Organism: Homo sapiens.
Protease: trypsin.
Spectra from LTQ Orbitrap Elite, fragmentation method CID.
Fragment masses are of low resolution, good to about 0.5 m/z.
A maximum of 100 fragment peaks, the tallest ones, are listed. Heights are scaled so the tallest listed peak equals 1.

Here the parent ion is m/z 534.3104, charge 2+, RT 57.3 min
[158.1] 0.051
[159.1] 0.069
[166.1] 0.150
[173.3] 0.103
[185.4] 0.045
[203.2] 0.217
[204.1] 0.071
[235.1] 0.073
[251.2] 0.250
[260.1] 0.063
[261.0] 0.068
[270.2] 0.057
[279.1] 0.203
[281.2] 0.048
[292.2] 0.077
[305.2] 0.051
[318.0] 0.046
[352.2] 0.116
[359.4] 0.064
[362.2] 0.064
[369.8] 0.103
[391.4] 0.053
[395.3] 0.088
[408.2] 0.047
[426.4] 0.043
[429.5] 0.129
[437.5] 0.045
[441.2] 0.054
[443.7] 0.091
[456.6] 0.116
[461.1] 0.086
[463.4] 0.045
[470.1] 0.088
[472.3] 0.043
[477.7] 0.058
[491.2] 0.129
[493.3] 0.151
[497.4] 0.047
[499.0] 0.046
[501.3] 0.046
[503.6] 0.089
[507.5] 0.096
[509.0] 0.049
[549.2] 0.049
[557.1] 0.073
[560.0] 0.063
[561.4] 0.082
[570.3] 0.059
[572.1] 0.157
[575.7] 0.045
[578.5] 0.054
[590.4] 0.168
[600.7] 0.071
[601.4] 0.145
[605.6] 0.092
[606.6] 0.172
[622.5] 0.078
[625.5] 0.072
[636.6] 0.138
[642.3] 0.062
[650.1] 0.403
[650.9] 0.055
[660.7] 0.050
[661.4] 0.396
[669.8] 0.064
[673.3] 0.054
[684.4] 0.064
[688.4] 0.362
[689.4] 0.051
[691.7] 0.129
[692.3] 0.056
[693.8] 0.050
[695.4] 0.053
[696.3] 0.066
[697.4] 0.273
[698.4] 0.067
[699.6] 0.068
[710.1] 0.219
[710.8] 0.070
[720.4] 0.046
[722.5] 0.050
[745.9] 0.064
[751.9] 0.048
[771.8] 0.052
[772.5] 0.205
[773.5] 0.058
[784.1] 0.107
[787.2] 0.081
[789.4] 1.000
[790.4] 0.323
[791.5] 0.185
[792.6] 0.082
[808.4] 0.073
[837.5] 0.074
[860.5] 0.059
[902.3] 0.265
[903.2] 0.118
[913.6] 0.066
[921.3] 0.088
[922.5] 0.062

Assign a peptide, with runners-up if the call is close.
1. [Formyl]-HITSLEVIK [85%]

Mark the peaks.
166.1 [b1]; 251.2 [a2]; 279.1 [b2]; 352.2 [a3]; 362.2 [b3-18]; 395.3 [y7^2]; 601.4 [y5]; 688.4 [y6]; 689.4 [y6 isotope]; 789.4 [y7]; 790.4 [y7 isotope]; 808.4 [b7]

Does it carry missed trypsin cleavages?
Zero missed sites.

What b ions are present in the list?
b1, b2 and b7.